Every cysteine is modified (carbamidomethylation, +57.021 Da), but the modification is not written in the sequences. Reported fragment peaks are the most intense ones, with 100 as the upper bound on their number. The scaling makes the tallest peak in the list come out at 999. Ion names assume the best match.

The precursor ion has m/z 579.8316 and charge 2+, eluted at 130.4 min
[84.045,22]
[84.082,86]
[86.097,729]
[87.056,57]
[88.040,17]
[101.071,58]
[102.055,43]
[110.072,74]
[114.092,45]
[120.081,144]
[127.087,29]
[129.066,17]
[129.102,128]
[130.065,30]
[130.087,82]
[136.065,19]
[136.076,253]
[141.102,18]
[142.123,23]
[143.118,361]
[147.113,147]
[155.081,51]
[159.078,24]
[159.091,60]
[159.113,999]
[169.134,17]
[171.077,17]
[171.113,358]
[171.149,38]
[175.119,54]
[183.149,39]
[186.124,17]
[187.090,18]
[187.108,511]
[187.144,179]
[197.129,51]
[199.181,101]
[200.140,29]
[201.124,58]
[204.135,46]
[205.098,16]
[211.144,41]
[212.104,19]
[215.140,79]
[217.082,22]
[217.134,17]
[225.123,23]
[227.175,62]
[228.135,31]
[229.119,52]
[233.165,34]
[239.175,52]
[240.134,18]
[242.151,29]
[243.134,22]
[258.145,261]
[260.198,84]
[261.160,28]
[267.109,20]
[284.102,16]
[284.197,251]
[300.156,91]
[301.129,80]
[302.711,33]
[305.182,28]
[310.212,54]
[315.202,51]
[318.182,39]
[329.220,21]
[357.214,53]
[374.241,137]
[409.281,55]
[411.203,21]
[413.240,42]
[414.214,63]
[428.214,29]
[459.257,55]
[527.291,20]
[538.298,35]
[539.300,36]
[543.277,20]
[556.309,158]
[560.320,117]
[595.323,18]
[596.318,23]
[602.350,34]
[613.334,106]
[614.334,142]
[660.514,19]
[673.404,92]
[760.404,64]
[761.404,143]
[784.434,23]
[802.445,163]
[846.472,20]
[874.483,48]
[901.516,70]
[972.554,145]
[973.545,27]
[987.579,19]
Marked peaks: [(147.113, "y1"), (260.198, "y2"), (374.241, "y3"), (560.320, "y4"), (673.404, "y5"), (802.445, "y6"), (901.516, "y7"), (972.554, "y8"), (187.108, "b2"), (258.145, "b3"), (357.214, "b4"), (129.102, "y1-18"), (130.087, "y1-17"), (784.434, "y6-18"), (240.134, "b3-18"), (159.113, "a2"), (329.220, "a4"), (143.118, "VA-28 internal"), (171.113, "VA internal"), (200.140, "NL-28 internal"), (201.124, "VE-28 internal"), (215.140, "EL-28 internal"), (225.123, "EL-18 internal"), (228.135, "NL internal"), (229.119, "VE internal"), (243.134, "EL internal"), (300.156, "AVE internal"), (301.129, "WN internal"), (413.240, "AVEL internal"), (414.214, "LWN internal"), (84.045, "Imm-E-18"), (84.082, "Imm-K-17"), (86.097, "Imm-L/I"), (87.056, "Imm-N"), (102.055, "Imm-E"), (159.091, "Imm-W")]
Best match: SVAVELWNLK [almost certain, 99%]
Formula: C54H87N13O15 | Theoretical neutral mass: 1157.6445 Da | Explained intensity: 62% | Bonds covered: 8 of 9 | Termini: one end was not made by the enzyme

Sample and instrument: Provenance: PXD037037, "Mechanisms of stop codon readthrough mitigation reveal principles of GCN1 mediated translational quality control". The study's record names Caenorhabditis elegans and Homo sapiens. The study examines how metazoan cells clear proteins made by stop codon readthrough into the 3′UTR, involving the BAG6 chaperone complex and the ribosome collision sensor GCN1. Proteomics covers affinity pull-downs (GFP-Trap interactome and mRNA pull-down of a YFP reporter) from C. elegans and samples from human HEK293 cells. Proteolysis: trypsin. Mass spectrometer: Q Exactive HF. Fragmentation method: HCD.